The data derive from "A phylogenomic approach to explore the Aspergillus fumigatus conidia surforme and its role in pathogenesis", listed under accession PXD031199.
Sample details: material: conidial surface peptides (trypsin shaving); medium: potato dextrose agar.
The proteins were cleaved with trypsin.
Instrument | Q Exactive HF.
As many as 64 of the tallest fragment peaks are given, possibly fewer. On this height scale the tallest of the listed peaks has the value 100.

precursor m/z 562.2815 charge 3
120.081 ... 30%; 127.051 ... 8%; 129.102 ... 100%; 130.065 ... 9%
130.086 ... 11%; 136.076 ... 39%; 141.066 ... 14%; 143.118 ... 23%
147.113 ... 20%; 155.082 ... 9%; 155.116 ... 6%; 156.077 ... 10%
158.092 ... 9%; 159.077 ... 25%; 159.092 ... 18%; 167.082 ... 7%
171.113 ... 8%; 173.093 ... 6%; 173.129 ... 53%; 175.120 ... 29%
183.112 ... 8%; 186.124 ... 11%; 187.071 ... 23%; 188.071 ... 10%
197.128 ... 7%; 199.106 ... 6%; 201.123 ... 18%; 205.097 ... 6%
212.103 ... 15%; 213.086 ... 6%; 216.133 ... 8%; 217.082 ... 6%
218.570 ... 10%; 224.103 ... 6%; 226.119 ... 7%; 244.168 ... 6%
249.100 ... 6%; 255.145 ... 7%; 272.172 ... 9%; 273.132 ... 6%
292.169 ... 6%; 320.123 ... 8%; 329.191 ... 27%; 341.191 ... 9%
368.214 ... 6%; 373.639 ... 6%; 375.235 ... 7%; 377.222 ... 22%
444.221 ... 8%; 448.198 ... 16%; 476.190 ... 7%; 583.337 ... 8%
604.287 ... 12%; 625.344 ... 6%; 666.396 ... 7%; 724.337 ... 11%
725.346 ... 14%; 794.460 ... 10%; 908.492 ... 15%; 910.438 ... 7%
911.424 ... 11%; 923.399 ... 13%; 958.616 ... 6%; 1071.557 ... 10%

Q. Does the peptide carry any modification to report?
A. Modifications to report: none.

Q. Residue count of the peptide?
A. Number of residues: 15.

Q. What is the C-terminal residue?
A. R (arginine).

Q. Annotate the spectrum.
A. 175.120 (y1) | 375.235 (y3) | 666.396 (y5) | 794.460 (y7) | 908.492 (y8) | 1071.557 (y9) | 187.071 (b2) | 158.092 (y1-NH3) | 159.077 (a2) | 136.076 (Y immonium)

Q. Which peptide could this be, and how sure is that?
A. GEEVAQYNGAYKVTR
Reliability: 99%

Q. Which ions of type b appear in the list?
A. b2.